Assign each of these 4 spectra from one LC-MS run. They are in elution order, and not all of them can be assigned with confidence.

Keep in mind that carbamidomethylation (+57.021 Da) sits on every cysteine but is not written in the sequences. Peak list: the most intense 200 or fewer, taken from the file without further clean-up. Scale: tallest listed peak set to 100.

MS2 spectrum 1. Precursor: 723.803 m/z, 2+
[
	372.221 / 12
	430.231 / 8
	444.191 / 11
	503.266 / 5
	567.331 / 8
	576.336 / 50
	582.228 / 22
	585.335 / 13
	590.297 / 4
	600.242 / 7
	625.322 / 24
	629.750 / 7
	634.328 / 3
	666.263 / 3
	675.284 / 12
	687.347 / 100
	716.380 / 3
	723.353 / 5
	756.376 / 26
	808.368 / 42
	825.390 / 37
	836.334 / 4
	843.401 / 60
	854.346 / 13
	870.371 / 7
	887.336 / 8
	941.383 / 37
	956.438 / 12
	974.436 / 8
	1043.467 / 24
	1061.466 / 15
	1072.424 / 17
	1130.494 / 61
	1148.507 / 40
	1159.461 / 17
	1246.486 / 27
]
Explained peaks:
y3 +QPK 372.221
y4 +M 503.266
y5 +S 590.297
y6 +P 687.347
y7 +S[+79.9663] 854.346
y8 +S 941.383
y9 +M 1072.424
y10 +S 1159.461
y11 +S 1246.486
y7-H3PO4 756.376
y7-H2O 836.334
y8-H3PO4 843.401
y9-H3PO4 974.436
y10-H3PO4 1061.466
y11-H3PO4 1148.507
internal PSMQ 444.191
Call: VTSSMSS[+79.9663]PSMQPK
Chance of being right: 99%

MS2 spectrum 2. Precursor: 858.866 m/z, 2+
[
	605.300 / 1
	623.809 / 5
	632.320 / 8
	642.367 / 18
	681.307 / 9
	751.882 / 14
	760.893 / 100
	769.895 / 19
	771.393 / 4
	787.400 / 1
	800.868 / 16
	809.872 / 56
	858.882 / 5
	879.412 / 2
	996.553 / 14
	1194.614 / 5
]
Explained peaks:
y5 642.367
y6 +E 771.393
y8 +PK 996.553
y10-H3PO4 1194.614
y11-H3PO4 2+ 681.307
precursor-H3PO4 2+ 809.872
Call: [+42.0106]-SKS[+79.9663]ES[+79.9663]PKEPEQLR
Chance of being right: 75%
Not ruled out: [+42.0106]-S[+79.9663]KSES[+79.9663]PKEPEQLR (confidence 10%)

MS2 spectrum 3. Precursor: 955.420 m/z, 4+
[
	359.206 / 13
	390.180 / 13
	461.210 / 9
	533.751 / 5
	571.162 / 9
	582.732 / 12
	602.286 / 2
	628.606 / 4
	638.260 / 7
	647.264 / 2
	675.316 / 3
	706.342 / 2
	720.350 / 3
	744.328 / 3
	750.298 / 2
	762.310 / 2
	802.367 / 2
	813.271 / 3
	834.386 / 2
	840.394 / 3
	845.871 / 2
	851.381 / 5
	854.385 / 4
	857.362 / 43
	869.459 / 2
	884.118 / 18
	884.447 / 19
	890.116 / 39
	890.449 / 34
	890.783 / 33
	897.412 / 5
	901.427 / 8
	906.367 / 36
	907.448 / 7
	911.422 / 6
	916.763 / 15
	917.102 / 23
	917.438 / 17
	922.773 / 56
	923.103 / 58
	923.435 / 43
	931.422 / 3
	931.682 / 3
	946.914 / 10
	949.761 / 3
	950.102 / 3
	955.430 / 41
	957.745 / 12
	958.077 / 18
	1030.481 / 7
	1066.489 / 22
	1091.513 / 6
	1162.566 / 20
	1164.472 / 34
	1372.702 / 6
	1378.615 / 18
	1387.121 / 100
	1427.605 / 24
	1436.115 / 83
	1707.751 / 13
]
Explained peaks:
y3 +PSR 359.206
y6 +SHS[+79.9663] 750.298
y10 1164.472
y10 2+ 582.732
y11 2+ +E 647.264
y13 2+ +TE 762.310
y26 2+ 1436.115
y26 3+ 957.745
b3 +NFQ 390.180
b4 +A 461.210
b16 2+ 834.386
y8-H3PO4 840.394
y10-H3PO4 1066.489
y10-H3PO4 2+ 533.751
y11-H2O 2+ 638.260
y26-H3PO4 2+ 1387.121
y26-NH3 2+ 1427.605
b7-H2O 744.328
b9-NH3 931.422
b18-NH3 2+ 911.422
y26 3+ isotope 958.077
Call: NFQAATESVPNSGNIHNGSLEQTEEPETSSHS[+79.9663]PSR
Chance of being right: 65%
Not ruled out: NFQAATESVPNSGNIHNGSLEQTEEPETSS[+79.9663]HSPSR (confidence 20%)

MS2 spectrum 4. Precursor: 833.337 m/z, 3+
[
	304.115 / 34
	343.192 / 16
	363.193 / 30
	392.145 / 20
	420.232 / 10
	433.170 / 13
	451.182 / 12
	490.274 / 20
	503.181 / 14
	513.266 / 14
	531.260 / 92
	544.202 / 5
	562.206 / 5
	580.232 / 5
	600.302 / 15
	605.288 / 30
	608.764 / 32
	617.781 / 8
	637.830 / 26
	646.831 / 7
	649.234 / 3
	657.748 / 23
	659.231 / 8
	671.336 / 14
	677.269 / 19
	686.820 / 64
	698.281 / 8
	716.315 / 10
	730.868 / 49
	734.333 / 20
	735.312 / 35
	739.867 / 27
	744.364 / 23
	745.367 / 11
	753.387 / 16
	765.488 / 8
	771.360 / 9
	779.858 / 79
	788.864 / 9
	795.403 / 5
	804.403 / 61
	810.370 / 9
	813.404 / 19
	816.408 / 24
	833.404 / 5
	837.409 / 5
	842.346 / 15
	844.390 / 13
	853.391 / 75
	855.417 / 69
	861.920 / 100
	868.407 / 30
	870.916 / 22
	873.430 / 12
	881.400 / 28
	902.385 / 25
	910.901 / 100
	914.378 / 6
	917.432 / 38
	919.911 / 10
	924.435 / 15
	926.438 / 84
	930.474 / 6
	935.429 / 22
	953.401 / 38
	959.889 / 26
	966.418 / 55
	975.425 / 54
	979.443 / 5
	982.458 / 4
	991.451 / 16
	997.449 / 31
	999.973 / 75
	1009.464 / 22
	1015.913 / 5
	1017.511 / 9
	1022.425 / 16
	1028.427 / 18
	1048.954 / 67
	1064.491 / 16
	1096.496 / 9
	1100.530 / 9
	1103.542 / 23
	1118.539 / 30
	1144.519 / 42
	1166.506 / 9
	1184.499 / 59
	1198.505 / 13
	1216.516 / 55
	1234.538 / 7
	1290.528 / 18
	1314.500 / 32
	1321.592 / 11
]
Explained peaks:
y3 +SEK 363.193
y6 +S[+79.9663]PA 698.281
y9 +PSA 953.401
y12 +PPS[+79.9663] 1314.500
y12 2+ 657.748
y15 2+ +FWR 902.385
y16 2+ +D 959.889
b3 +SSE 304.115
b4 +F 451.182
b5 +E 580.232
b9 1184.499
y5-H2O 513.266
y6-H3PO4 600.302
y7-H3PO4 671.336
y9-H3PO4 855.417
y10-H3PO4 1022.425
y12-H3PO4 1216.516
y12-H3PO4 2+ 608.764
y12-NH3 2+ 649.234
y13-H3PO4 2+ 686.820
y14-H3PO4 2+ 779.858
y15-H3PO4 2+ 853.391
y16-H3PO4 2+ 910.901
y17-H3PO4 2+ 975.425
y17-NH3 2+ 1015.913
y18-H3PO4 2+ 1048.954
b4-H2O 433.170
b5-H2O 562.206
b9-H2O 1166.506
internal FED 392.145
internal DFWR 605.288
Call: SSEFEDFWRPPS[+79.9663]PSAS[+79.9663]PASEK
Chance of being right: 60%
Not ruled out: SSEFEDFWRPPS[+79.9663]PSASPAS[+79.9663]EK (confidence 35%)

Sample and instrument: The sample originates from Homo sapiens. This study builds and validates an enrichment method, Response Marker Enrichment Analysis, for inferring the effects of drugs on cancer cells from proteomics data. In this phosphoproteomics set, three acute myeloid leukaemia cell lines (P31/FUJ, MV4-11, HL-60) were treated with cytarabine for 2, 6 or 24 hours or left as controls, in triplicate, to build compound activity marker signatures. Protease for the digest: trypsin. Acquired on Q Exactive.